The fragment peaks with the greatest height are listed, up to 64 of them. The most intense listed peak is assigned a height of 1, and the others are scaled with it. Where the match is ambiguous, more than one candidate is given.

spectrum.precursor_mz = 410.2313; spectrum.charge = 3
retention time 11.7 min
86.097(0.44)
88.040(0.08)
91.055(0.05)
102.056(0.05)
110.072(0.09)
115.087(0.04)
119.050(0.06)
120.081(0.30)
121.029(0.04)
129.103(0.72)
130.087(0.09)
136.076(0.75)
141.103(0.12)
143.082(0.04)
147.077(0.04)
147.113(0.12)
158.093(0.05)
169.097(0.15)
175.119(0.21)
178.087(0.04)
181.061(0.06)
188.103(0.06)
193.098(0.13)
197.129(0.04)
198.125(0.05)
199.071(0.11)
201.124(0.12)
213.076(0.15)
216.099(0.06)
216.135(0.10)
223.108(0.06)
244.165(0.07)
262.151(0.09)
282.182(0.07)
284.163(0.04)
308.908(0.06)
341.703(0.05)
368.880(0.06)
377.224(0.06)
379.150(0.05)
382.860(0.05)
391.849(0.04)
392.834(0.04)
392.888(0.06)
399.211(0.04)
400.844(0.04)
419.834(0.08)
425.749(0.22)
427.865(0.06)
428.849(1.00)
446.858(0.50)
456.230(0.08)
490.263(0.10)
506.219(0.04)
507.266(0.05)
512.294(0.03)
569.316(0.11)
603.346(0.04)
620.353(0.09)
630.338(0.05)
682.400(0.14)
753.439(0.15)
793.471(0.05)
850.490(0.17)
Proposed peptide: YSKPALLH[Carbamidomethyl]SR
Certainty: leaning, 75%
Neutral mass: 1227.672 Da
Fragment ions:
86.097(0.44) (imm(L/I))
88.040(0.08) (unassigned)
91.055(0.05) (unassigned)
102.056(0.05) (unassigned)
110.072(0.09) (imm(H))
115.087(0.04) (unassigned)
119.050(0.06) (unassigned)
120.081(0.30) (unassigned)
121.029(0.04) (unassigned)
129.103(0.72) (unassigned)
130.087(0.09) (unassigned)
136.076(0.75) (imm(Y))
141.103(0.12) (unassigned)
143.082(0.04) (unassigned)
147.077(0.04) (unassigned)
147.113(0.12) (unassigned)
158.093(0.05) (y1-NH3)
169.097(0.15) (unassigned)
175.119(0.21) (y1)
178.087(0.04) (unassigned)
181.061(0.06) (unassigned)
188.103(0.06) (unassigned)
193.098(0.13) (unassigned)
197.129(0.04) (unassigned)
198.125(0.05) (unassigned)
199.071(0.11) (unassigned)
201.124(0.12) (unassigned)
213.076(0.15) (unassigned)
216.099(0.06) (unassigned)
216.135(0.10) (unassigned)
223.108(0.06) (a2)
244.165(0.07) (unassigned)
262.151(0.09) (y2)
282.182(0.07) (PAL internal)
284.163(0.04) (unassigned)
308.908(0.06) (unassigned)
341.703(0.05) (y5++)
368.880(0.06) (unassigned)
377.224(0.06) (y6++)
379.150(0.05) (unassigned)
382.860(0.05) (unassigned)
391.849(0.04) (unassigned)
392.834(0.04) (unassigned)
392.888(0.06) (unassigned)
399.211(0.04) (unassigned)
400.844(0.04) (unassigned)
419.834(0.08) (unassigned)
425.749(0.22) (y7++)
427.865(0.06) (unassigned)
428.849(1.00) (unassigned)
446.858(0.50) (unassigned)
456.230(0.08) (y3)
490.263(0.10) (unassigned)
506.219(0.04) (unassigned)
507.266(0.05) (unassigned)
512.294(0.03) (unassigned)
569.316(0.11) (y4)
603.346(0.04) (unassigned)
620.353(0.09) (unassigned)
630.338(0.05) (unassigned)
682.400(0.14) (y5)
753.439(0.15) (y6)
793.471(0.05) (unassigned)
850.490(0.17) (y7)

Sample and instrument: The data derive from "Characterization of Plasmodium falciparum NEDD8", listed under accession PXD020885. The sample was obtained from Saccharomyces cerevisiae. The sample: strain: BY4741; material: anti-HA immunoprecipitate of cell lysate; genotype: rub1 deletion expressing HA-tagged P. falciparum NEDD8; treatment: anti-HA immunoprecipitation; medium: YPD; extract: in-gel tryptic digest. Protease: trypsin. Instrument: Q Exactive HF; fragmentation: HCD.